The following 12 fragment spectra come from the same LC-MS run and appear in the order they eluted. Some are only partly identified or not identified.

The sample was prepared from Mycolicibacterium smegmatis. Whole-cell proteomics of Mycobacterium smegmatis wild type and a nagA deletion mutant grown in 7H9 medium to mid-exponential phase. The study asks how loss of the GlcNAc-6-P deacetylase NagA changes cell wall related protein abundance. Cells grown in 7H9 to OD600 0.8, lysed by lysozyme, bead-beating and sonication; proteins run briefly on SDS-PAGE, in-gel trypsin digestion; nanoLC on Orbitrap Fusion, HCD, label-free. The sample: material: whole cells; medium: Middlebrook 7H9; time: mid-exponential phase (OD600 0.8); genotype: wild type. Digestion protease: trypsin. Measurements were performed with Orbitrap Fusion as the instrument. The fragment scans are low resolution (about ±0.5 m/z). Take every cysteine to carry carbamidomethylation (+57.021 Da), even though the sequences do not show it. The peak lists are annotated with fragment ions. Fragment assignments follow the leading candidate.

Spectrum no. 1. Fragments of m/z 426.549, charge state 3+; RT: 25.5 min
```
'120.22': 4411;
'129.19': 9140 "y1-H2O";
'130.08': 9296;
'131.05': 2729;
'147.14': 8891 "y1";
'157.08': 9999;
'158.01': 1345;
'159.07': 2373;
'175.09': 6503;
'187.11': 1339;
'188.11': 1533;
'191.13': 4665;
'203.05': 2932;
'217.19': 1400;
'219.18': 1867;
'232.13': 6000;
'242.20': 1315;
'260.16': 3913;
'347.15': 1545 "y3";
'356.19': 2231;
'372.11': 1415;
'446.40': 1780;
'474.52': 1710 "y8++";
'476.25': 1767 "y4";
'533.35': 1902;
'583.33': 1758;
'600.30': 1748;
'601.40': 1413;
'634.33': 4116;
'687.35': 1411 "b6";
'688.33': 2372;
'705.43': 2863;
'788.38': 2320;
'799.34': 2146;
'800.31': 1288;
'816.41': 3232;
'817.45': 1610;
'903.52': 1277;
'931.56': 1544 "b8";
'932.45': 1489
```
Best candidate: QTTLSRDEEAK - likely, 65% / none of these - unlikely, 35%

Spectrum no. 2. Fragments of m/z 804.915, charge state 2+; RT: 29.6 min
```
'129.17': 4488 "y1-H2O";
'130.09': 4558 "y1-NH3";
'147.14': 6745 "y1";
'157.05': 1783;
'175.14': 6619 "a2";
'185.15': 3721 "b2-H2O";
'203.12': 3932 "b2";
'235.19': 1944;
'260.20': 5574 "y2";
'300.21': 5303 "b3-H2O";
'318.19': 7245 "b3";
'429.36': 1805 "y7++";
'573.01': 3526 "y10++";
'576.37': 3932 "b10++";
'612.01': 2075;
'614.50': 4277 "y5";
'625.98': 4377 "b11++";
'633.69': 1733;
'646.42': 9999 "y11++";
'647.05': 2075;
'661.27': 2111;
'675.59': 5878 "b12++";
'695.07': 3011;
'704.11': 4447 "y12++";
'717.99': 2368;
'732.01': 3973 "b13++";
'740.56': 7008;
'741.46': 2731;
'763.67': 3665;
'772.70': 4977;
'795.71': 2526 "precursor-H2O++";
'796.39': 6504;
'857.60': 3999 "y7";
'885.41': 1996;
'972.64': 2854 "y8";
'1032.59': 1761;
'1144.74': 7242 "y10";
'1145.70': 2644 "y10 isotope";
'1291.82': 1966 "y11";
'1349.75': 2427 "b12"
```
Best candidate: TTDFGDDKDRVVIK - confident, 99%
Chemical formula: C69H113N19O25 | From protein: Arginine--tRNA ligase (argS, Q9X5M0)

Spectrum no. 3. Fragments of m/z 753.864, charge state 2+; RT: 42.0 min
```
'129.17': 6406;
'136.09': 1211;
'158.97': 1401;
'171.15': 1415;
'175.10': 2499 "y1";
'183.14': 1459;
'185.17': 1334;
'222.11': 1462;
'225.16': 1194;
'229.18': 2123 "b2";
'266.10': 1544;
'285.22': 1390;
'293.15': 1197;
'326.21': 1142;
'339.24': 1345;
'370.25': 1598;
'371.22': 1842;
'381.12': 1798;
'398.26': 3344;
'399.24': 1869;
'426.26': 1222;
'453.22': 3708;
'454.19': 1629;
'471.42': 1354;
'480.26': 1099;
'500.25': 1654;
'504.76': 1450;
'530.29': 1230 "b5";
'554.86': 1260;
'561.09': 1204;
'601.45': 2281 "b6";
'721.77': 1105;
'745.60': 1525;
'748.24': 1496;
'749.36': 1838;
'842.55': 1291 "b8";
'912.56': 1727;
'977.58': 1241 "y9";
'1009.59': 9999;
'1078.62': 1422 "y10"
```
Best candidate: LDAETALQTGM[+15.9949]ANR - probable, 90%
Chemical formula: C60H103N19O24S | From protein: Enoyl-CoA hydratase (MSMEG_5639, A0R3Y5)

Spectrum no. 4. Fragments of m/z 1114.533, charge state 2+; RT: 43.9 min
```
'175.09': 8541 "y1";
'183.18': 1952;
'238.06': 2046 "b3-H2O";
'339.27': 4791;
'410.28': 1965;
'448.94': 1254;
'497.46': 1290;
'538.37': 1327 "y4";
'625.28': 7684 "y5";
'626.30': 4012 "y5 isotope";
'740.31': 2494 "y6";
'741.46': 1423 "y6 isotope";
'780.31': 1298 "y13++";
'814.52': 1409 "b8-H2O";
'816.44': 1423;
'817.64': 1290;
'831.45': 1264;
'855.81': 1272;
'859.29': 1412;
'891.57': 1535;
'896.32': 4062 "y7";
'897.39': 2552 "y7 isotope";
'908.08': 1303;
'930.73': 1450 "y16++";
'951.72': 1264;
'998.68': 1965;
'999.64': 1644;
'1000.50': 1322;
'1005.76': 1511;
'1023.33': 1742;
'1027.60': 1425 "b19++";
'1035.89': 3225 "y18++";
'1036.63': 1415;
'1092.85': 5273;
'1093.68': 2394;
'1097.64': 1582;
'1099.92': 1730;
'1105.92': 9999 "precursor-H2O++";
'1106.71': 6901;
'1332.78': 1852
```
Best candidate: ASPLQATYGQTVDRDSAYER - probable, 90%
Chemical formula: C94H146N28O35

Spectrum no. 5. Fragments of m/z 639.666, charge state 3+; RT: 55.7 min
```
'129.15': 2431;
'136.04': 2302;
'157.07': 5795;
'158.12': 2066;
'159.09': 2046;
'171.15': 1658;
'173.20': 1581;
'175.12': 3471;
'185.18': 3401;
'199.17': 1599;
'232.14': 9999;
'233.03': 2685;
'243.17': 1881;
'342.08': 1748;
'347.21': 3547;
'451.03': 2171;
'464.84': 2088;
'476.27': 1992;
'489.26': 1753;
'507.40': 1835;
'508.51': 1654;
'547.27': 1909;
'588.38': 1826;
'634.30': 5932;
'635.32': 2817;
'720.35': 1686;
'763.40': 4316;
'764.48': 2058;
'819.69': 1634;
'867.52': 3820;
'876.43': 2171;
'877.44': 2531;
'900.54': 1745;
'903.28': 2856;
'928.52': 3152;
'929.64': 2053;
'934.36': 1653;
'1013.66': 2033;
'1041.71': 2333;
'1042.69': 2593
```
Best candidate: none found

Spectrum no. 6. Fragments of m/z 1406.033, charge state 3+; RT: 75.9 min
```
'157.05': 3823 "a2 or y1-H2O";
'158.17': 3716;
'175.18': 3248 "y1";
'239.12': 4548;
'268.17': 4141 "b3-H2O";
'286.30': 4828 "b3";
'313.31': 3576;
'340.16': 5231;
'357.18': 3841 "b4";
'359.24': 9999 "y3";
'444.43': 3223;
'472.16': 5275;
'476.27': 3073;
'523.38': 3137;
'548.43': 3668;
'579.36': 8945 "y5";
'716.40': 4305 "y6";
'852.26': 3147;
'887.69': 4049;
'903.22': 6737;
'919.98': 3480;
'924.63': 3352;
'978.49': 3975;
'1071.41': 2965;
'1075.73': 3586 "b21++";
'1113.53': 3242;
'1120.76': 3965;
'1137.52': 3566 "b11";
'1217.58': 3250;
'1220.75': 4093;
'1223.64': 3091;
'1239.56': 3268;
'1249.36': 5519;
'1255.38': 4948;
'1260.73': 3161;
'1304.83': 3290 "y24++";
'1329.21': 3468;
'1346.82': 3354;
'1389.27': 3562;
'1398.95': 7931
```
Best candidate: ALTAVSDQTHITSVPSIEQGNNDSHAIGLGQMNLHGYLAR - probable, 90%
Chemical formula: C179H287N55O61S | From protein: Ribonucleoside-diphosphate reductase subunit alpha 1 (nrdE1, P0CG99)

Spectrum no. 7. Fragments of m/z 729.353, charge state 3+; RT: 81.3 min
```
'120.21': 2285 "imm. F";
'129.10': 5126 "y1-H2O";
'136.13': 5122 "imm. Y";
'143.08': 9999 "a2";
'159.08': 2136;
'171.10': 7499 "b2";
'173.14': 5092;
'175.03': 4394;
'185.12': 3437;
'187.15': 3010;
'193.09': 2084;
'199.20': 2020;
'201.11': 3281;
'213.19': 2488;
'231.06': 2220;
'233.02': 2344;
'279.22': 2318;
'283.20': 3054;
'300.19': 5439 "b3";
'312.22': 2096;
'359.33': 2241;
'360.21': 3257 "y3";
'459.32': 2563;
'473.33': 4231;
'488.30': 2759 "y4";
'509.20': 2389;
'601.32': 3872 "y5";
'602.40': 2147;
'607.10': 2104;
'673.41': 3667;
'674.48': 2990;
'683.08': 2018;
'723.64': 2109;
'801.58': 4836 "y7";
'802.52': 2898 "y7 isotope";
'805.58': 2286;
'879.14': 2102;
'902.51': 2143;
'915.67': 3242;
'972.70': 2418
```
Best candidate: AVEMFYDDDADLSIIQGRK - probable, 90%
Chemical formula: C95H148N24O33S | From protein: Ketol-acid reductoisomerase (NADP(+)) (ilvC, A0QUX8)

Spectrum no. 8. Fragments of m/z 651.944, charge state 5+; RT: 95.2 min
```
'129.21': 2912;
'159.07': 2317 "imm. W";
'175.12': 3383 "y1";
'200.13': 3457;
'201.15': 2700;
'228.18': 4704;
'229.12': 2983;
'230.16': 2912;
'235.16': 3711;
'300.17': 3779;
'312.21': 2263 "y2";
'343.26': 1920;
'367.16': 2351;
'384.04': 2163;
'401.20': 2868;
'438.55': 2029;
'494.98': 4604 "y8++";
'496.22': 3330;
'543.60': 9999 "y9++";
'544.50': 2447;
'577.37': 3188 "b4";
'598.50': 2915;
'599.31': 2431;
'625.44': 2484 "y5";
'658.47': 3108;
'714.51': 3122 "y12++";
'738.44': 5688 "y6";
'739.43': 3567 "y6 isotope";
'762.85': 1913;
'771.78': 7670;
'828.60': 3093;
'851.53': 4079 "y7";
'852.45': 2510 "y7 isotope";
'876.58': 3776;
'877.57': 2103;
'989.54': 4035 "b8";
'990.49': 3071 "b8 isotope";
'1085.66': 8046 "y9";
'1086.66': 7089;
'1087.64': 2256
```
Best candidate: FKDWPSDLVGNNDLLNLTQPHIIEAIHR - probable, 90%
Chemical formula: C147H227N41O43 | From protein: Methionine synthase (metH, A0QZX6)

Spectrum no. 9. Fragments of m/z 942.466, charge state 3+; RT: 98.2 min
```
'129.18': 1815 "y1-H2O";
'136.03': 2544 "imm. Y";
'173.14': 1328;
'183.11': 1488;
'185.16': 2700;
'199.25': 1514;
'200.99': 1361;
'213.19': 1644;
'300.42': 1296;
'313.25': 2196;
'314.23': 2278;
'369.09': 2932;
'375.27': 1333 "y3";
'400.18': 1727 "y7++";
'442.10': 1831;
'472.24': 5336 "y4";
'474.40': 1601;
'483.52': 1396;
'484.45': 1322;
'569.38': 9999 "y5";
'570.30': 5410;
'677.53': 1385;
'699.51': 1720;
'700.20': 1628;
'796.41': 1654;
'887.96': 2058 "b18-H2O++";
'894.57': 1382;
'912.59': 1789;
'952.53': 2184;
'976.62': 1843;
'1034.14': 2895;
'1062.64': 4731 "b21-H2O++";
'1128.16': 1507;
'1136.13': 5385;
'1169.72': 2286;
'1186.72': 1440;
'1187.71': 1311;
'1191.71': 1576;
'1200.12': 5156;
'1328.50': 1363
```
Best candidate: TSQMSIVDLGGGLGISYLPHDDPPPMK - unlikely, 35% / none of these - likely, 65%

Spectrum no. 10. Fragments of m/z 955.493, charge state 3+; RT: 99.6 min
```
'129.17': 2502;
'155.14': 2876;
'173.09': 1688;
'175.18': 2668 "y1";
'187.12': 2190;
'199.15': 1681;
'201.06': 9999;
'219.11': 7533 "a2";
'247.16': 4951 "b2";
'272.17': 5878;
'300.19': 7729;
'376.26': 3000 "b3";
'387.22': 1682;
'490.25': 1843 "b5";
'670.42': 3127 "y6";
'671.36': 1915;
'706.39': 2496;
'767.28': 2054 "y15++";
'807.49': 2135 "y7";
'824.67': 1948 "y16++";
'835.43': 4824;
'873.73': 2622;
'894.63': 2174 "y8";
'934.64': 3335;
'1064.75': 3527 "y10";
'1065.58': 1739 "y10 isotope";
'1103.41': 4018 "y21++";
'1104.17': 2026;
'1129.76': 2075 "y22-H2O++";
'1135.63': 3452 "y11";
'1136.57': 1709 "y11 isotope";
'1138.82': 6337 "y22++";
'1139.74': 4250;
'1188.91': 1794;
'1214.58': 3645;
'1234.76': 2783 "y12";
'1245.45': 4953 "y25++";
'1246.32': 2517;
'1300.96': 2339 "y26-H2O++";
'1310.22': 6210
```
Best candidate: M[+15.9949]VEGGVATIEDVDKAVVAGLSHPMGPLR - confident, 99%
Chemical formula: C123H206N34O40S2 | From protein: 3-hydroxybutyryl-CoA dehydrogenase FadB2 (fadB2, I7F734)

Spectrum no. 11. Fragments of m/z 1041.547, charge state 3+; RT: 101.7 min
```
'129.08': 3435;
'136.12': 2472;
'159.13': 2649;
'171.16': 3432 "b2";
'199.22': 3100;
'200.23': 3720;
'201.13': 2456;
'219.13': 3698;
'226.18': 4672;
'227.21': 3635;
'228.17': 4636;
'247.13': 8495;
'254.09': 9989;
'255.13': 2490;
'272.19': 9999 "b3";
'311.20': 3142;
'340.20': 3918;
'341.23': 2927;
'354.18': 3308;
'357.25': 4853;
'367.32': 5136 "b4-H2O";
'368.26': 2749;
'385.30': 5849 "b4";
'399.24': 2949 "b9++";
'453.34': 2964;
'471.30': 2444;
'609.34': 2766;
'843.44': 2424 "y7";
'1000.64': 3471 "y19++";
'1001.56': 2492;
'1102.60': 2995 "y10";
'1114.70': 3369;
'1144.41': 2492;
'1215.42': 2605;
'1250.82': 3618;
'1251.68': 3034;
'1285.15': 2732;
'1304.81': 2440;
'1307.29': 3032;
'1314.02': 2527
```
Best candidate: IGTLLGGANVNILAAQLSQDASGDHATVM[+15.9949]LR - probable, 90%
Chemical formula: C132H224N40O45S | From protein: D-3-phosphoglycerate dehydrogenase (serA, I7FJ29)

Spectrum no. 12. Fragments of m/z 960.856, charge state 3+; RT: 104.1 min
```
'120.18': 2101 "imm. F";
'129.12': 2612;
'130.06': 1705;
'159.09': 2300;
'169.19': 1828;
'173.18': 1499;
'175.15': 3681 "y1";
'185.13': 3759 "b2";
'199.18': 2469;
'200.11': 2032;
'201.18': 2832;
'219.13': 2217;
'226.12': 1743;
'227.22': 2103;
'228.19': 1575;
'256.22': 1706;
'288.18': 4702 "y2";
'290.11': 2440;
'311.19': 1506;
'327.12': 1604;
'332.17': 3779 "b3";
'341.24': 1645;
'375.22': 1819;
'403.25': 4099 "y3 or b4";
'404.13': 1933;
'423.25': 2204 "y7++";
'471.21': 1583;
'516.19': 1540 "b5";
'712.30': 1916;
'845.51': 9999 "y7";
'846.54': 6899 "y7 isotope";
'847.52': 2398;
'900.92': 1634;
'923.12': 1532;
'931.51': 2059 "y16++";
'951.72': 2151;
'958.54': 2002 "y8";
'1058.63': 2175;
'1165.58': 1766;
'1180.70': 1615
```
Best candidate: IAFALPDKYFDKVDVTVIPPFTDLR - probable, 90%
Chemical formula: C138H210N30O37 | From protein: Triosephosphate isomerase (tpiA, A0QWW4)